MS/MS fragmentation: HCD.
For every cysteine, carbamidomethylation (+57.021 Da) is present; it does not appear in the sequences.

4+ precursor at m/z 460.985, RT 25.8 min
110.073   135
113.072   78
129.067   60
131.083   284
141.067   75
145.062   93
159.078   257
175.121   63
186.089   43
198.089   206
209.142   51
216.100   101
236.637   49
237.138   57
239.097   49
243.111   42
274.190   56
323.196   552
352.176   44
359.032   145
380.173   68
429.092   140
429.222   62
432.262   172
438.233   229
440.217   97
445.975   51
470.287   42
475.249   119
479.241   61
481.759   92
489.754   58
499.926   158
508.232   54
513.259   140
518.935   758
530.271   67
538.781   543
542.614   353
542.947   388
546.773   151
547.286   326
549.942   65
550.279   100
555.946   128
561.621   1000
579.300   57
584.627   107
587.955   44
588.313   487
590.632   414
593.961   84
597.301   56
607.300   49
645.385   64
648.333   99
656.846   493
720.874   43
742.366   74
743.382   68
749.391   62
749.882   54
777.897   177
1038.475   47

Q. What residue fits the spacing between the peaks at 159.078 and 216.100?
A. gap=57.022; residue=glycine (G); residue mass=57.021

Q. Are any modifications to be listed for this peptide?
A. Yes, list deamidation on N10.

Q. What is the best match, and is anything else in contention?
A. ASGAGGQHVN[+0.9840]TTDSAVRIV (90%) or ASGAGGQ[+0.9840]HVNTTDSAVRIV (5%)

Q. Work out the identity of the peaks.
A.
- immonium H, 110.073
- int(GA), 129.067
- a2, 131.083
- b2-H2O, 141.067
- int(SG), 145.062
- b2, 159.078
- int(GQ), 186.089
- b3-H2O, 198.089
- b3, 216.100
- int(GGQ), 243.111
- y12³⁺, 438.233
- y14³⁺, 499.926
- y15³⁺, 518.935
- y10-NH3²⁺, 530.271
- y10²⁺, 538.781
- y16³⁺, 542.614
- y16³⁺ isotope, 542.947
- y17³⁺, 561.621
- y11²⁺, 588.313
- y18³⁺, 590.632
- y12-NH3²⁺, 648.333
- y12²⁺, 656.846
- y13²⁺, 720.874
- y14²⁺, 749.391
- y15²⁺, 777.897

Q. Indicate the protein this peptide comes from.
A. Peptide chain release factor 1-like, mitochondrial (MTRF1L, Q9UGC7), residues 246 to 264.

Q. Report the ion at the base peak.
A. The peak at m/z 561.621 is y17³⁺: the last 17 residues (GAGGQHVNTTDSAVRIV), charge 3+.

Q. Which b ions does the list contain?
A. b2 and b3.

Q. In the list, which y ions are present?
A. y10, y11, y12, y13, y14, y15, y16, y17 and y18.